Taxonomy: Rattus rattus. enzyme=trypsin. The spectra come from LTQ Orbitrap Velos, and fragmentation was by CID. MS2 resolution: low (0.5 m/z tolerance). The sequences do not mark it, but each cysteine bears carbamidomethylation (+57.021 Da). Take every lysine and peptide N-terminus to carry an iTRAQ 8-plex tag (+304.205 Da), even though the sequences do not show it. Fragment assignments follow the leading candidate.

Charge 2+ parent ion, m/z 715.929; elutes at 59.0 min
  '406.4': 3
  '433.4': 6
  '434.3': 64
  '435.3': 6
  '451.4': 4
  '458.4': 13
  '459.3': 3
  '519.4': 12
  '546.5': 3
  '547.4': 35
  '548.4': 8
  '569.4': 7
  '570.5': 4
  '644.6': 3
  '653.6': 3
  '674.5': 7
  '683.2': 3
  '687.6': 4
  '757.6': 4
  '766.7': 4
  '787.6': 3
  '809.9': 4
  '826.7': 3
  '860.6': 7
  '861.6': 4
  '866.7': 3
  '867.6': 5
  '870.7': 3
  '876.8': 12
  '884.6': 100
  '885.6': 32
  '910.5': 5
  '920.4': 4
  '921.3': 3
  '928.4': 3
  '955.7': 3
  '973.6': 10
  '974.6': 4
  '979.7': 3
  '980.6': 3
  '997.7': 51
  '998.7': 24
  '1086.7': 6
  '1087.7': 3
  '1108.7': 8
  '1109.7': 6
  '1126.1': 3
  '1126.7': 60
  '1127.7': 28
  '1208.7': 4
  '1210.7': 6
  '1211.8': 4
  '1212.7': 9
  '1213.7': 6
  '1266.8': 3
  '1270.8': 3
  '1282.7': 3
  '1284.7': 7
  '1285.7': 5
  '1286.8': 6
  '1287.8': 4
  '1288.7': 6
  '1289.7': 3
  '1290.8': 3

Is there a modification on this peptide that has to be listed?
No, there is none to report.

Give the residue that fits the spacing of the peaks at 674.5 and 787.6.
A gap of 113.1 fits leucine or isoleucine (L/I), residue mass 113.1.

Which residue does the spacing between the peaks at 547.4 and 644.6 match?
It works out to 97.2, which fits proline (P) (residue mass 97.1).

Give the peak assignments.
y4 at 458.4, y6 at 674.5, y7 at 787.6, y8 at 884.6, y9 at 997.7, b1 at 434.3, b2 at 547.4, b3 at 644.6, b4 at 757.6, b6 at 973.6, b7 at 1086.7, y5-H2O at 569.4, y8-NH3 at 867.6, y9-H2O at 979.7, a1 at 406.4, a2 at 519.4, b1 iso1 at 435.3, y4 iso1 at 459.3, b2 iso1 at 548.4, y8 iso1 at 885.6, b6 iso1 at 974.6, y9 iso1 at 998.7, b7 iso1 at 1087.7

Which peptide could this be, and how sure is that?
ELPLSELLGR, 99%

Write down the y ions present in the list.
y4, y6, y7, y8 and y9.

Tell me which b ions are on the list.
b1, b2, b3, b4, b6 and b7.

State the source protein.
Serine/threonine kinase 19 (Whr1, A0A8I5ZJ96, Rattus norvegicus), residues 206 to 215.

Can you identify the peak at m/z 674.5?
m/z 674.5 is labelled y6, which refers to the last 6 residues (SELLGR), charge 1+.